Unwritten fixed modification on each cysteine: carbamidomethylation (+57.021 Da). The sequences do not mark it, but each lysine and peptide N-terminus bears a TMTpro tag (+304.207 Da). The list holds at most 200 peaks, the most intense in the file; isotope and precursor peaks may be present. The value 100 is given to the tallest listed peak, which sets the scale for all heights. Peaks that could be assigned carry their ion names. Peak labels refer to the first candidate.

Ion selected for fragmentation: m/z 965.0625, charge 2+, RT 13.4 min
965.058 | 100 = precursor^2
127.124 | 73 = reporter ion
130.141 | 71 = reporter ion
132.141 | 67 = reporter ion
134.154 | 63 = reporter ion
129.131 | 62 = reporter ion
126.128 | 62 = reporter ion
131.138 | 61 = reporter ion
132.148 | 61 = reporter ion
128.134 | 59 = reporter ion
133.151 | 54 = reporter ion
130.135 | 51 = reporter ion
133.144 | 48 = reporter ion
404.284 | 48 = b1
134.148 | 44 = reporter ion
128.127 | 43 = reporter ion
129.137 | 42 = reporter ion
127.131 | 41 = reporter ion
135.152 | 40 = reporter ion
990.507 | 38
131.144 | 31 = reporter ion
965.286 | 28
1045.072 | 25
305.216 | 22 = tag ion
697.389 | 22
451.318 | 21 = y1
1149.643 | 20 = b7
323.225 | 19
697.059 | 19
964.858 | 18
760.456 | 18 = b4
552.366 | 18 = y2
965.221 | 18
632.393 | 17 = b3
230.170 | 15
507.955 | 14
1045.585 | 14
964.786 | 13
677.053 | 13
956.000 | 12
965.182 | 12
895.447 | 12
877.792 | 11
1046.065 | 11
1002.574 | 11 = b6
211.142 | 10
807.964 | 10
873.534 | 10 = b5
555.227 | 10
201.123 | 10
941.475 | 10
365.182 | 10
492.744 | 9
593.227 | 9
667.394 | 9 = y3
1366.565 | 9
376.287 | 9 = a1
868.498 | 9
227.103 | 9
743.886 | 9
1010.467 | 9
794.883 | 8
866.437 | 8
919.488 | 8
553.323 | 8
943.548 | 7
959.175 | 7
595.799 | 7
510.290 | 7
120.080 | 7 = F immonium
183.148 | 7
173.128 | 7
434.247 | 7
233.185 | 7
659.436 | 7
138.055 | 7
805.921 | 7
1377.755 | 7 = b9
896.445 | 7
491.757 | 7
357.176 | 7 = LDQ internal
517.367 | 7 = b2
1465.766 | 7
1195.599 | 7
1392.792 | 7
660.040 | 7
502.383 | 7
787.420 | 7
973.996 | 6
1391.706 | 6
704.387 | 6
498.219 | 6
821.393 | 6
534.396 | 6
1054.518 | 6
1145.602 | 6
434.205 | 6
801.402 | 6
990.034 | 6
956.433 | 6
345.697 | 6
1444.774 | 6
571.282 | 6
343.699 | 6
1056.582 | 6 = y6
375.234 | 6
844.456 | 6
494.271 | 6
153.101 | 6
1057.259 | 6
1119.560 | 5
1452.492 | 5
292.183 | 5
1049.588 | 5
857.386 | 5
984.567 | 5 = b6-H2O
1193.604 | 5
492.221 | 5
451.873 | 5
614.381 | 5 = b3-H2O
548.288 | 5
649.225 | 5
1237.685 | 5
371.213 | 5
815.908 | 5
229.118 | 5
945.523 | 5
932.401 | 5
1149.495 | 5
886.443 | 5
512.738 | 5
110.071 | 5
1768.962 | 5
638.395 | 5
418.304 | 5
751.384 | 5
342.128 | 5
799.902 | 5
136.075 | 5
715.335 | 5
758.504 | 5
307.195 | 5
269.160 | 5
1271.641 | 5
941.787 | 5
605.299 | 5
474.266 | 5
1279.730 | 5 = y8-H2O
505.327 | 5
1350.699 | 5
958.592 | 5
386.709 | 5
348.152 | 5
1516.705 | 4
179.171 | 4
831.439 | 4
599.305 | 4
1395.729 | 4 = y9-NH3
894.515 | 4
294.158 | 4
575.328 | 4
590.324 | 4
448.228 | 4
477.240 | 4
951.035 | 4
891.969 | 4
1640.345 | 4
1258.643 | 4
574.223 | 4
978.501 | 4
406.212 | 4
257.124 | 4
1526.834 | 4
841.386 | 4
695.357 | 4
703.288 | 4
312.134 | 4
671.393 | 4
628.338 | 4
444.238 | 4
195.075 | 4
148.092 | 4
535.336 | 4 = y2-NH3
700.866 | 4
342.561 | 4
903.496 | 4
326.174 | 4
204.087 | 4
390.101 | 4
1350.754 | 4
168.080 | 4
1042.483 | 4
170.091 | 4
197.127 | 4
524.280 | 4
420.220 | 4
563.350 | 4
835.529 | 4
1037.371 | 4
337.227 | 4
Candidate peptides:
- VLDQIEFLDTK (0.99)
Mods: only the fixed ones; Calculated mass: 1928.1116 Da; Error: -0.6 ppm; Share of listed intensity explained: 55%; Bond coverage: 10 of 10; Observed mass: 1928.110 Da

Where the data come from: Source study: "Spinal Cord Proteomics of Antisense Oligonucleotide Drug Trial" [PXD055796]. Organism: Homo sapiens. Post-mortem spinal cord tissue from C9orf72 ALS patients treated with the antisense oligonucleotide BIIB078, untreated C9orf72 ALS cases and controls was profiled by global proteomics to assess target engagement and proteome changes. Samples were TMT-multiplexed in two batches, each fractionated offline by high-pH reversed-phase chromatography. Sample details: run type: fraction series; material: spinal cord tissue; extract: high-pH reversed-phase peptide fraction; fraction: 87. Digestion of the proteins employed trypsin. Tandem mass spectra were obtained on Orbitrap Astral by means of HCD fragmentation.